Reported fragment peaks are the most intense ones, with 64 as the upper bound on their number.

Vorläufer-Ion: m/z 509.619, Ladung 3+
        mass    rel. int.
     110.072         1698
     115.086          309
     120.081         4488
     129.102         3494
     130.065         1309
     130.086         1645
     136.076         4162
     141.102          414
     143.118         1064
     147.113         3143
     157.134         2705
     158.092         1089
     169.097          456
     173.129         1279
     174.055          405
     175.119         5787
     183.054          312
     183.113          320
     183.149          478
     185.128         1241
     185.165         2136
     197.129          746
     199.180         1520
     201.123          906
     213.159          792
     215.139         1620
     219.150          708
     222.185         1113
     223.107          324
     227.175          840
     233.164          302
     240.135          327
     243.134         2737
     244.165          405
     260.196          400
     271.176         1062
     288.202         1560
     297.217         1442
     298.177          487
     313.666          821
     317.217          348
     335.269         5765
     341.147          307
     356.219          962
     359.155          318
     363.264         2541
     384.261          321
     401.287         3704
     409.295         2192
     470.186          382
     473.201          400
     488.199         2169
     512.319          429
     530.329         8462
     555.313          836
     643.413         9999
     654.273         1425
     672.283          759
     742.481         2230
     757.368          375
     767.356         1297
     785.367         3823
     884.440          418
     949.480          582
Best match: DDKEPSLVLELLR, probability 99%
Mods: none
Explained intensity: 56%
Stretches of unproven order: D1-K3, P5-S6
Marked peaks:
ion	m/z
y5	643.413
y4	530.329
y1	175.119
b7	785.367
y3	401.287
int LE	243.134
y6	742.481
b4	488.199
int LV-CO	185.165
int LE-CO	215.139
y2	288.202
int LL-CO	199.180
b6-H2O	654.273
b7-H2O	767.356
int SL-CO	173.129
y1-NH3	158.092
y2-NH3	271.176
int LEL	356.219
int SL	201.123
int LL	227.175
int LV	213.159
b6	672.283
int PSL	298.177
y4-H2O	512.319
b8	884.440
b4-H2O	470.186
a7	757.368
y3-NH3	384.261
int SL-H2O	183.113
b3	359.155
b3-H2O	341.147

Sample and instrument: The study's record names Spodoptera frugiperda and Trichoplusia ni. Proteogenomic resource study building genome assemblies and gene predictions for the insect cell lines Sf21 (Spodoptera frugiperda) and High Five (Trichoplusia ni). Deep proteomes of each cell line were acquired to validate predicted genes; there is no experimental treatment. Sample details: strain: Sf21; material: cells; extract: tryptic peptides, high pH reversed-phase prefractionated; method: MaxQuant Andromeda peak list, HCD FTMS. The proteins had been digested by trypsin. Where isotope peaks gave a fragment's charge, it was converted to its singly charged m/z.